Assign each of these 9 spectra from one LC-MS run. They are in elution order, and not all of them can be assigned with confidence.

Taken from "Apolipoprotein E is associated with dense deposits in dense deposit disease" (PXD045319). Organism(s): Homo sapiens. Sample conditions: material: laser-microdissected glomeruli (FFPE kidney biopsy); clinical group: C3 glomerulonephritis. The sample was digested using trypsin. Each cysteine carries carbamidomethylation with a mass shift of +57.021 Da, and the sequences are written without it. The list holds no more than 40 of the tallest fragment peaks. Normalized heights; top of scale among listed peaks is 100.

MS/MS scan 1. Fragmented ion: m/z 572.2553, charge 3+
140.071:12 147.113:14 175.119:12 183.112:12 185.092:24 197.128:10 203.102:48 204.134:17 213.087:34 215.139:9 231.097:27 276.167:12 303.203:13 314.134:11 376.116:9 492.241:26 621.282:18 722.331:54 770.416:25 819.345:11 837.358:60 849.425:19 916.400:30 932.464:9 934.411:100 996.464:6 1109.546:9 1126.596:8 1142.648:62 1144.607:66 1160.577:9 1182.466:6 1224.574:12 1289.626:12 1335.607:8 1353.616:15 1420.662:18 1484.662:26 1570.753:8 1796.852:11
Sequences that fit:
- TEMEDLM[+15.9949]SSK[+14.0157]DDVGK 0.70
- TEMEDLM[+15.9949]SSKD[+14.0157]DVGK 0.05
- TEMEDLM[+15.9949]SSKDD[+14.0157]VGK 0.05
Peaks accounted for (first sequence): 147.113 is y1; 204.134 is y2; 303.203 is y3; 849.425 is y8; 996.464 is y9; 1109.546 is y10; 1224.574 is y11; 1353.616 is y12; 1484.662 is y13; 231.097 is b2; 932.464 is y9-CH4SO; 1160.577 is y11-CH4SO; 1289.626 is y12-CH4SO; 1335.607 is y12-H2O; 1420.662 is y13-CH4SO; 213.087 is b2-H2O; 203.102 is a2; 376.116 is int(MED)

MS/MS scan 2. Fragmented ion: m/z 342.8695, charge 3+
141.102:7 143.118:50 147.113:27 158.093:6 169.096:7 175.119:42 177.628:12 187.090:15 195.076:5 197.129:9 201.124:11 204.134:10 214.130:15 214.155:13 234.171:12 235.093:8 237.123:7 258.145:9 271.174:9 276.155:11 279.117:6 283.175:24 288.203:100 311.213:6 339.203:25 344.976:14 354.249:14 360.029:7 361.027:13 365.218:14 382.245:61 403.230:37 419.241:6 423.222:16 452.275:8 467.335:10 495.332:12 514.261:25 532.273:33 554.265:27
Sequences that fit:
- AK[+14.0157]PALEDLR 0.85
Peaks accounted for: 175.119 is y1; 288.203 is y2; 403.230 is y3; 532.273 is y4; 214.155 is b2; 382.245 is b4; 495.332 is b5; 158.093 is y1-NH3; 271.174 is y2-NH3; 514.261 is y4-H2O; 197.129 is b2-NH3; 365.218 is b4-NH3; 354.249 is a4; 467.335 is a5; 141.102 is int(PA-CO); 169.096 is int(PA)

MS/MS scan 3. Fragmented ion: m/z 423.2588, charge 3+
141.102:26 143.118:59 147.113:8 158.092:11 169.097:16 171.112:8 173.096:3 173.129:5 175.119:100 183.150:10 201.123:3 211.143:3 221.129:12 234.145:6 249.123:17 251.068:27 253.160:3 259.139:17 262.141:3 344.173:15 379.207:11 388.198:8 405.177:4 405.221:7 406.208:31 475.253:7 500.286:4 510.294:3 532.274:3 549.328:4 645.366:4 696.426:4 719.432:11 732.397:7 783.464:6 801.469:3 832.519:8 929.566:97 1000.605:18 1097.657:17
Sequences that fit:
- GLPAPIEK[+14.0157]TISK 0.75
- GLPAPIE[+14.0157]KTISK 0.10
Peaks accounted for (first sequence): 147.113 is y1; 234.145 is y2; 719.432 is y6; 832.519 is y7; 929.566 is y8; 1000.605 is y9; 1097.657 is y10; 549.328 is y10 2+; 171.112 is b2; 143.118 is a2; 696.426 is int(PIEK[+14.0157]TI)

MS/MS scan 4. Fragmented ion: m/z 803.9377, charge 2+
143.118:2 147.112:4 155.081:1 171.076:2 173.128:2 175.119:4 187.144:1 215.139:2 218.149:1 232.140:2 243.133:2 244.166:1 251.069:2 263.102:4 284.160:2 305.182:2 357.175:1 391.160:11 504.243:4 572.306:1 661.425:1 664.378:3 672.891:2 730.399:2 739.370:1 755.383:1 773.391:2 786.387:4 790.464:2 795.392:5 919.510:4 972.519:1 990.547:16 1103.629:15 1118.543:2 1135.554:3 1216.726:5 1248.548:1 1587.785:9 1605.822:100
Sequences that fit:
- FDQLLAEEK[+14.0157]TISAK 0.85
Peaks accounted for: 147.112 is y1; 218.149 is y2; 305.182 is y3; 661.425 is y6; 790.464 is y7; 919.510 is y8; 990.547 is y9; 1103.629 is y10; 1216.726 is y11; 672.891 is y12 2+; 730.399 is y13 2+; 263.102 is b2; 391.160 is b3; 504.243 is b4; 972.519 is y9-H2O; 664.378 is y12-NH3 2+; 357.175 is int(DQL)

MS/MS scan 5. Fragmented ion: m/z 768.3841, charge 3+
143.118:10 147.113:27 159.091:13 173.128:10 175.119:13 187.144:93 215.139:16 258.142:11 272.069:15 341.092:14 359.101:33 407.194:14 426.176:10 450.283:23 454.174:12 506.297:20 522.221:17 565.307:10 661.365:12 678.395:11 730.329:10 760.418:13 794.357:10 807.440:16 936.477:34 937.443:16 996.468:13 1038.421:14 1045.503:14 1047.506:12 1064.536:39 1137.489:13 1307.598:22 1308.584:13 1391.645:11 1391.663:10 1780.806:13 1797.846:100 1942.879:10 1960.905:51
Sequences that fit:
- TLKYPIEHGIITNWDDMEK 0.90
Peaks accounted for: 147.113 is y1; 407.194 is y3; 522.221 is y4; 1038.421 is y8; 794.357 is y13 2+; 1797.846 is y15; 1960.905 is y16; 215.139 is b2; 506.297 is b4; 258.142 is y2-H2O; 1780.806 is y15-NH3; 187.144 is a2; 159.091 is imm W

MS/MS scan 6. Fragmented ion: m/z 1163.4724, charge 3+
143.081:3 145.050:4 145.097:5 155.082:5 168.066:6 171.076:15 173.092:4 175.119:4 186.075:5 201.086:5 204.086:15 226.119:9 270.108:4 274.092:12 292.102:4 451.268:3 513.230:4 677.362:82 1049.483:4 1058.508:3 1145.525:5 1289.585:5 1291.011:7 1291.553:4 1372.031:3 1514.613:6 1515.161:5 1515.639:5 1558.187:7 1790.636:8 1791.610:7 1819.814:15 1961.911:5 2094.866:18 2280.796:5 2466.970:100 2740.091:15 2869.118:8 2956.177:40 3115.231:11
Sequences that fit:
- ATAESASECLPCDCN[+0.9840]GRSQECYFDPELYR picked at isotope +2 0.90
Peaks accounted for: 175.119 is y1; 451.268 is y3; 677.362 is y5; 1819.814 is y14; 2094.866 is y16; 2466.970 is y19; 2740.091 is y21; 2869.118 is y22; 2956.177 is y23; 173.092 is b2; 155.082 is b2-H2O; 226.119 is b3-H2O; 513.230 is b6-H2O; 145.097 is a2; 201.086 is int(AE)

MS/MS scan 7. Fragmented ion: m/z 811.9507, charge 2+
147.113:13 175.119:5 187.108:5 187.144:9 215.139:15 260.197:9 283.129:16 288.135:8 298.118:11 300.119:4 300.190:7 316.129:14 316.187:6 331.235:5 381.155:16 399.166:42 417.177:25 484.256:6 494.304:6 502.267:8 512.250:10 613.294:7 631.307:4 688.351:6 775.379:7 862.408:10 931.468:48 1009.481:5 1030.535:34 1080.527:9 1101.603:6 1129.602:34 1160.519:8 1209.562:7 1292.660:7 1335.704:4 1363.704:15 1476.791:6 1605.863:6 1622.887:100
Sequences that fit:
- RK[+27.9949]TVTAMDVVYALK 0.40
Peaks accounted for: 147.113 is y1; 260.197 is y2; 331.235 is y3; 931.468 is b8; 1030.535 is b9; 1129.602 is b10; 1292.660 is b11; 1363.704 is b12; 1476.791 is b13; 1101.603 is a10; 1335.704 is a12; 1622.887 is precursor

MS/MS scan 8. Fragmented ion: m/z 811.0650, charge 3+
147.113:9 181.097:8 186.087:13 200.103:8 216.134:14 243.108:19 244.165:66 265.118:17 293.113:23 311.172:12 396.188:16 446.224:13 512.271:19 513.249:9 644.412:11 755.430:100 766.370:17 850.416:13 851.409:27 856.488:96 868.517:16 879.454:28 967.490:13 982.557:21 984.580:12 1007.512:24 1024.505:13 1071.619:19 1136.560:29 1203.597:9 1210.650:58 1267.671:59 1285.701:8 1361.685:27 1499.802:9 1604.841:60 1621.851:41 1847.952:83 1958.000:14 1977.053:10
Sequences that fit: no reliable match

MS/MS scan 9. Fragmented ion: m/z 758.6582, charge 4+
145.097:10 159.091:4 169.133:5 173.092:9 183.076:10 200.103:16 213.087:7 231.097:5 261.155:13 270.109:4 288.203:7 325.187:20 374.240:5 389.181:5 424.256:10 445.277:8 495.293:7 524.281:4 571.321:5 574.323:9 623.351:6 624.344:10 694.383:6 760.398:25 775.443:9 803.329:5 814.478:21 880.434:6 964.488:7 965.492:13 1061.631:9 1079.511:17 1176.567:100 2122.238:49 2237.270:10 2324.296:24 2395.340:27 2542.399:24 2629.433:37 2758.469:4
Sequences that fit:
- TATESFASDPILYRPVAVALDTK[+14.0157]GPEIR 0.40
Peaks accounted for: 288.203 is y2; 571.321 is y5; 814.478 is y7; 2122.238 is y19; 1061.631 is y19 2+; 2237.270 is y20; 2324.296 is y21; 775.443 is y21 3+; 2395.340 is y22; 2542.399 is y23; 2629.433 is y24; 2758.469 is y25; 173.092 is b2; 145.097 is a2; 213.087 is int(DP); 231.097 is int(TE)